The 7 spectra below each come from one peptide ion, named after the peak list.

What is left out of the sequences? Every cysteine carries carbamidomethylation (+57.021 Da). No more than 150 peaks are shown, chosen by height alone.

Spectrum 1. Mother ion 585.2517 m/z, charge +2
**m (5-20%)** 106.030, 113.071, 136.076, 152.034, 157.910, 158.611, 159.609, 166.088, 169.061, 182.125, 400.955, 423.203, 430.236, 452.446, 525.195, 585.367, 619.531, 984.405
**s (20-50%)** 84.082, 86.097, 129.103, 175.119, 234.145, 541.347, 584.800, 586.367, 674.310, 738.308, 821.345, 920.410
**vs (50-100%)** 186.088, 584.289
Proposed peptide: GQVM[Oxidation]DEATM[Oxidation]R
Conf.: 90%
Peak assignments:
y1 175.119
y3 423.203
y6 738.308
b2 186.088
y6-CH4SO 674.310
y7-CH4SO 821.345
y8-CH4SO 920.410
b2-NH3 169.061

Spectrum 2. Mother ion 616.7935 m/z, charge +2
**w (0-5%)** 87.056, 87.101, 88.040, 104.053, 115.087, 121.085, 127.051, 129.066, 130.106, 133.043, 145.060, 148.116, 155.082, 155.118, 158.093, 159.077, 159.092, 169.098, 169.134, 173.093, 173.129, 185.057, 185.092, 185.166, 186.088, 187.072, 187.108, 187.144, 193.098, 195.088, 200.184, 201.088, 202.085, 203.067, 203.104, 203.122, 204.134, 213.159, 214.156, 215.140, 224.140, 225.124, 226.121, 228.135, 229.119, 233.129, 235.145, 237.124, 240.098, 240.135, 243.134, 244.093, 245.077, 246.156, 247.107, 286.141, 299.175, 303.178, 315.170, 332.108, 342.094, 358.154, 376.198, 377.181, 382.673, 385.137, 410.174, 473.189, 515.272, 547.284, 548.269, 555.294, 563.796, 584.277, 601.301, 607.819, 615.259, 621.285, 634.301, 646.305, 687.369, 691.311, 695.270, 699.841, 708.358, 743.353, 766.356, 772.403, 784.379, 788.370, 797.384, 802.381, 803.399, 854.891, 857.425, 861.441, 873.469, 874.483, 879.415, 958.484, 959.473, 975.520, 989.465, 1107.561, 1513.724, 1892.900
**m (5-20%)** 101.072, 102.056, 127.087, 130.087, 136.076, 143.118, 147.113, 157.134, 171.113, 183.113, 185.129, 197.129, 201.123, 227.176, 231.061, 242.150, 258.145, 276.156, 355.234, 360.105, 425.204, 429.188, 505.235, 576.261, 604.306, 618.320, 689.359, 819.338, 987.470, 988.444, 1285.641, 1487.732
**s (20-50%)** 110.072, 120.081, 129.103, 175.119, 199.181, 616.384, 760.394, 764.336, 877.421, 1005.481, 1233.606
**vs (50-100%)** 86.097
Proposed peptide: DDELAAIESNR
Conf.: 99%
Peak assignments:
y1 175.119
y3 376.198
y4 505.235
y6 689.359
y7 760.394
b2 231.061
b3 360.105
b4 473.189
y1-NH3 158.093
y5-NH3 601.301
b3-H2O 342.094
a1 88.040
a2 203.067
a3 332.108
Imm-L/I 86.097
Imm-N 87.056
Imm-E 102.056
Imm-L/I isotope 87.101

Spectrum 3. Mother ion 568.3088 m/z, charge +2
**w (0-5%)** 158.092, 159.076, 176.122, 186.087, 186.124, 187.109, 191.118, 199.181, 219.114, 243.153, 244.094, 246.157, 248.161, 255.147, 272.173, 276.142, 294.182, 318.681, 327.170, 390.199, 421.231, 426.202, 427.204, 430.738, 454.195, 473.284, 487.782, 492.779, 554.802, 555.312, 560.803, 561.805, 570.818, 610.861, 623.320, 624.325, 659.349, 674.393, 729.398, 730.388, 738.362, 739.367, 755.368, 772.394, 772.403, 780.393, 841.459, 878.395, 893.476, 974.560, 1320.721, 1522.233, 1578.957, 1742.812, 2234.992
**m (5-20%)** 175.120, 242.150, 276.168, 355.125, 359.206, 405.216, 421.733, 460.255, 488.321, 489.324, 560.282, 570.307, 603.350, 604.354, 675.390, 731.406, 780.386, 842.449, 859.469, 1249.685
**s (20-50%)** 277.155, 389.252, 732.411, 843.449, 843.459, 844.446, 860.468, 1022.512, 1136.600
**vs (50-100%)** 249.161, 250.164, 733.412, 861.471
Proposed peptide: YIQGADVLTR
Conf.: 99%
Peak assignments:
y1 175.120
y2 276.168
y3 389.252
y4 488.321
y5 603.350
y6 674.393
y7 731.406
y8 859.469
b2 277.155
b3 405.216
y1-NH3 158.092
y8-H2O 841.459
y8-H2O++ 421.231
b8-H2O 842.449
a2 249.161
internal-GAD 244.094
y1 isotope 176.122

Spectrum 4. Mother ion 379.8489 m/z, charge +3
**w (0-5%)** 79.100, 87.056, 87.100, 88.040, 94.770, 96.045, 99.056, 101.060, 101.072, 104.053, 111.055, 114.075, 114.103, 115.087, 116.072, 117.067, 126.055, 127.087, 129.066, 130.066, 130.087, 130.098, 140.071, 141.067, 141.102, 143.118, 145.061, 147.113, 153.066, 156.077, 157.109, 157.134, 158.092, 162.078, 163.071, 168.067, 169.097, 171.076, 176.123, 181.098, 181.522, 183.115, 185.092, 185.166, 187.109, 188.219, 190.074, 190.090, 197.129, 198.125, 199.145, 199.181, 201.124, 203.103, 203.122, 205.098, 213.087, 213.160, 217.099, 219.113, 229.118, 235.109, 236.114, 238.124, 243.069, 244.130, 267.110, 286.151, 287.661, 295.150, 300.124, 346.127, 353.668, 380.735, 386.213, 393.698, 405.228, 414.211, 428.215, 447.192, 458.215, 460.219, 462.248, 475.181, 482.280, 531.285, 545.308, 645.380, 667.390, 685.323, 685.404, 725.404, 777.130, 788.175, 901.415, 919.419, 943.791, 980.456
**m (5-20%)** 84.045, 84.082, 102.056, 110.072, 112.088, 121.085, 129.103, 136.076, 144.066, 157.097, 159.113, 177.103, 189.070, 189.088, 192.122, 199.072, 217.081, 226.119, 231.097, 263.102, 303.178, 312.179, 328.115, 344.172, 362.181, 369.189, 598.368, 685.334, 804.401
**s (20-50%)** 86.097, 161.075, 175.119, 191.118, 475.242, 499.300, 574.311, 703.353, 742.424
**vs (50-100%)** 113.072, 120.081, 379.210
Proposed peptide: AFDTEVYHR
Conf.: 99%
Peak assignments:
y1 175.119
y2 312.179
y3 475.242
y3++ 238.124
y4 574.311
y4++ 287.661
y5 703.353
y6 804.401
y7++ 460.219
b2 219.113
y1-H2O 157.109
y1-NH3 158.092
y2-NH3 295.150
y3-NH3 458.215
y6-H2O++ 393.698
y7-H2O 901.415
a2 191.118
internal-DT-CO 189.088
internal-DT-H2O 199.072
internal-EV-CO 201.124
internal-TE-CO 203.103
internal-TE-H2O 213.087
internal-DT 217.081
internal-EV 229.118
internal-TE 231.097
internal-FD-CO 235.109
internal-FD 263.102
internal-DTE-H2O 328.115
internal-DTE 346.127
Imm-E-H2O 84.045
Imm-D 88.040
Imm-E 102.056
Imm-H 110.072
Imm-R-NH3 112.088
Imm-F 120.081
Imm-Y 136.076
Imm-F isotope 121.085
y1 isotope 176.123
internal-DT-CO isotope 190.090
a2 isotope 192.122
internal-FD-CO isotope 236.114

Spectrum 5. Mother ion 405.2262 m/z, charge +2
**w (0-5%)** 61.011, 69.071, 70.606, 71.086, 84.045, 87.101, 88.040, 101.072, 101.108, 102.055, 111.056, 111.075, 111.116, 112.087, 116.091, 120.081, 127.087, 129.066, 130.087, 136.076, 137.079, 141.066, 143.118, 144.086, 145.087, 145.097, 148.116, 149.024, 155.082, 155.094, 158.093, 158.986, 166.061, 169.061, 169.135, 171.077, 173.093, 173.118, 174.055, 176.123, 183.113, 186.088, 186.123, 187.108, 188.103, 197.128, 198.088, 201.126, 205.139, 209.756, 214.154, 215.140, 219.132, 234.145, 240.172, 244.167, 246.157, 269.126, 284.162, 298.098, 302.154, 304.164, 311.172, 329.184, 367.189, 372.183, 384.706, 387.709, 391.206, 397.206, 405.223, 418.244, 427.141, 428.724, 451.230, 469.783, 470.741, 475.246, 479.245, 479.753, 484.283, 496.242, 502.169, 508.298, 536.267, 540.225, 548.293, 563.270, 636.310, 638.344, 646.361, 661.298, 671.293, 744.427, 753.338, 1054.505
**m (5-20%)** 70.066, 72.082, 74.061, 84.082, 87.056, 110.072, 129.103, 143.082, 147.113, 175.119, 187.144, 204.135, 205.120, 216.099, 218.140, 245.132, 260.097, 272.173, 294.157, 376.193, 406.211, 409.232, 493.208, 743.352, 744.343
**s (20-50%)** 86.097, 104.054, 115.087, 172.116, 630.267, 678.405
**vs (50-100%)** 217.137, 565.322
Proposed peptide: MIGVHPR
Conf.: 99%
Peak assignments:
y1 175.119
y2 272.173
y3 409.232
y4 508.298
y5 565.322
y6 678.405
b2 245.132
b3 302.154
y1-NH3 158.093
y5-NH3 548.293
a2 217.137
internal-GVH 294.157
Imm-P 70.066
Imm-V 72.082
Imm-L/I 86.097
Imm-M 104.054
Imm-H 110.072
Imm-R-NH3 112.087
Imm-L/I isotope 87.101
Imm-H isotope 111.075
y1 isotope 176.123
a2 isotope 218.140

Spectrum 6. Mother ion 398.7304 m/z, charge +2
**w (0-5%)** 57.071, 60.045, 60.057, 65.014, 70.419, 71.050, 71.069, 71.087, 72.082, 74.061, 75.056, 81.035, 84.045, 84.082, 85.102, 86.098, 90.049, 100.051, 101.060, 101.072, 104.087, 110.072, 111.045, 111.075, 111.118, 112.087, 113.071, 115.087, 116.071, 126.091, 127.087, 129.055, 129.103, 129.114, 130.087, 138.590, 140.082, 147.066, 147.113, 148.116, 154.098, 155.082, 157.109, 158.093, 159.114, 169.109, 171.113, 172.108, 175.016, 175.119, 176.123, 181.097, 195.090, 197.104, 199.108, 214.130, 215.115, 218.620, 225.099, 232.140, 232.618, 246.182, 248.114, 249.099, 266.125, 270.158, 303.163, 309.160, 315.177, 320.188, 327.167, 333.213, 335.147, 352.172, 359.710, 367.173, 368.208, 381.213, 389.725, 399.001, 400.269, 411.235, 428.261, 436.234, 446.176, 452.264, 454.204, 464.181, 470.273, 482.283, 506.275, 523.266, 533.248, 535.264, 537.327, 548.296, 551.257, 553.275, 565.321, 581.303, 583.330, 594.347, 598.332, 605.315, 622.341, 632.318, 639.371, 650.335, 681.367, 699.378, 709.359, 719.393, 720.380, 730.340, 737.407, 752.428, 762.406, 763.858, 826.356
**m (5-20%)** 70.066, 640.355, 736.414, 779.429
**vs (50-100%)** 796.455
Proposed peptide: RGTLHGR
Conf.: 90%
Peak assignments:
y1 175.119
y2 232.140
y4 482.283
y5 583.330
y6 640.355
b2 214.130
b3 315.177
b4 428.261
b5 565.321
b6 622.341
y1-H2O 157.109
y1-NH3 158.093
y2-NH3 215.115
y3-NH3 352.172
b2-NH3 197.104
b4-NH3 411.235
b5-NH3 548.296
b6-NH3 605.315
b6-NH3++ 303.163
a1 129.114
a4 400.269
a5 537.327
a6 594.347
precursor-H2O++ 389.725
precursor 796.455
Imm-T 74.061
Imm-L/I 86.098
Imm-H 110.072
Imm-R-NH3 112.087
Imm-H isotope 111.075
y1 isotope 176.123

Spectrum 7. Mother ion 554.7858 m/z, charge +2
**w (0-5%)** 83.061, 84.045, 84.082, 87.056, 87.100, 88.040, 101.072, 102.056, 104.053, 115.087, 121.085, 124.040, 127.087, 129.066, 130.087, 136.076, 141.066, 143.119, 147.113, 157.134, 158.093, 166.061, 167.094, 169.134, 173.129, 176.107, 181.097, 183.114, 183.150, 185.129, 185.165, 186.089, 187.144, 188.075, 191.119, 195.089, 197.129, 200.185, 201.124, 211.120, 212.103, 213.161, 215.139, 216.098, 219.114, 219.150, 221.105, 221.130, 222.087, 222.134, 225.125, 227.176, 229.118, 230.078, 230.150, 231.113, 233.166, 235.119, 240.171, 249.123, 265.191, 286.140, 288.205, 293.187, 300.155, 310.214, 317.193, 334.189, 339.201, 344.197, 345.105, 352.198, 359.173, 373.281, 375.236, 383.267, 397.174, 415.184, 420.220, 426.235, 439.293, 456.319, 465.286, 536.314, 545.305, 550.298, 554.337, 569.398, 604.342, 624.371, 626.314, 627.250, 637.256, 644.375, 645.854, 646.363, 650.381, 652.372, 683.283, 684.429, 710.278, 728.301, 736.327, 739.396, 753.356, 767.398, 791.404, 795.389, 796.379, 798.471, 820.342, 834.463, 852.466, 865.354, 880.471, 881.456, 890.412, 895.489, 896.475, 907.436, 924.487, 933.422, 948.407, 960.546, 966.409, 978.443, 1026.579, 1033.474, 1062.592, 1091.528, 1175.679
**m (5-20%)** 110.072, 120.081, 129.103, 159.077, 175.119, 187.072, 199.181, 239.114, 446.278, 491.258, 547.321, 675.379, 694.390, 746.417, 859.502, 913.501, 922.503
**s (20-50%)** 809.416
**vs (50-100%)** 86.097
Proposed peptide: GELDFTASLR
Conf.: 99%
Peak assignments:
y1 175.119
y2 288.205
y3 375.236
y4 446.278
y5 547.321
y6 694.390
y7 809.416
y8 922.503
b2 187.072
b3 300.155
b4 415.184
y1-NH3 158.093
y7-H2O 791.404
b4-H2O 397.174
a2 159.077
internal-SL-CO 173.129
internal-SL-H2O 183.114
internal-SL 201.124
internal-FT-CO 221.130
internal-LD 229.118
internal-FT-H2O 231.113
internal-FT 249.123
Imm-E-H2O 84.045
Imm-L/I 86.097
Imm-D 88.040
Imm-E 102.056
Imm-F 120.081
Imm-L/I isotope 87.100
Imm-F isotope 121.085
b2 isotope 188.075
internal-FT-CO isotope 222.134

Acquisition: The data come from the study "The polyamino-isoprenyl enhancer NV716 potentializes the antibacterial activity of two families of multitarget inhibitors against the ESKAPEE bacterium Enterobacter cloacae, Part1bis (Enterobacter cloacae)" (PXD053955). In terms of species, the sample is from Enterobacter cloacae. The enzyme used for digestion was trypsin. The spectra were recorded on Q Exactive Plus. The peak lists were processed by MaxQuant, which moves fragments of known charge to their 1+ m/z.